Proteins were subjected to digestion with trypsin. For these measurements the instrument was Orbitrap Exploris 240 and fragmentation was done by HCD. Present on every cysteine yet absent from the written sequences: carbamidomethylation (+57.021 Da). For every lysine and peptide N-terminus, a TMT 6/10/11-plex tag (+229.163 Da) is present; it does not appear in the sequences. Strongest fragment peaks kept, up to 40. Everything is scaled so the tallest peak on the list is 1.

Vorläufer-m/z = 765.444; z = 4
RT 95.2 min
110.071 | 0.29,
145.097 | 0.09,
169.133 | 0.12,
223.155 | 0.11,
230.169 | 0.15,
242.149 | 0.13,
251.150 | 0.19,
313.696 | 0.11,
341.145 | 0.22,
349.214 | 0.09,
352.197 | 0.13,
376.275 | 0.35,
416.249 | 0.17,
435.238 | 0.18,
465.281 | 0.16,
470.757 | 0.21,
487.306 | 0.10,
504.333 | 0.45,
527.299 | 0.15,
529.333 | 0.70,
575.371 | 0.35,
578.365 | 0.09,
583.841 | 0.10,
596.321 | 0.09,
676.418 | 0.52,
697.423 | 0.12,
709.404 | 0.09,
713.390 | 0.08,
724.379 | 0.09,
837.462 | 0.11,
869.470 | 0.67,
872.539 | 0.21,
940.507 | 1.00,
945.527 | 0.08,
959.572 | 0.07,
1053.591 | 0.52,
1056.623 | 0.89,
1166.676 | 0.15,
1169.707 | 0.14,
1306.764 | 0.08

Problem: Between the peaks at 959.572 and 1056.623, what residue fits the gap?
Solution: The interval measures 97.051 and matches proline (P), residue mass 97.053.

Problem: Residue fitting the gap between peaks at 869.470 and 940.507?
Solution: gap=71.037; residue=alanine (A); residue mass=71.037

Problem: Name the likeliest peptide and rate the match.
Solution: WLPAGDALLQMITIHLPSPVTAQK
How sure: 99%

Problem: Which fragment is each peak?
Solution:
* 940.507 = b7
* 1056.623 = y8
* 529.333 = b2
* 869.470 = b6
* 676.418 = y4
* 1053.591 = b8
* 504.333 = y2
* 376.275 = y1
* 575.371 = y3
* 110.071 = immonium H
* 341.145 = internal PAGD
* 872.539 = y6
* 251.150 = internal IH
* 416.249 = b1
* 465.281 = internal ITIH
* 1166.676 = b9
* 230.169 = intact tag
* 1169.707 = y9
* 242.149 = internal LQ
* 352.197 = internal TIH
* 697.423 = b4
* 223.155 = internal IH-CO
* 487.306 = y2-NH3
* 945.527 = b15++
* 1306.764 = y10
* 959.572 = y7

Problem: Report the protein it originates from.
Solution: Elongation factor 2 (Eef2, P58252), residues 343 to 366.

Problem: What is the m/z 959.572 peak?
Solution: The peak at m/z 959.572 is assigned to y7, which represents the last 7 residues (SPVTAQK), charge 1+.

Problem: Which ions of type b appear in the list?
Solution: b1, b2, b4, b6, b7, b8, b9 and b15.

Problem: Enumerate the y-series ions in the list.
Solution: y1, y2, y3, y4, y6, y7, y8, y9 and y10.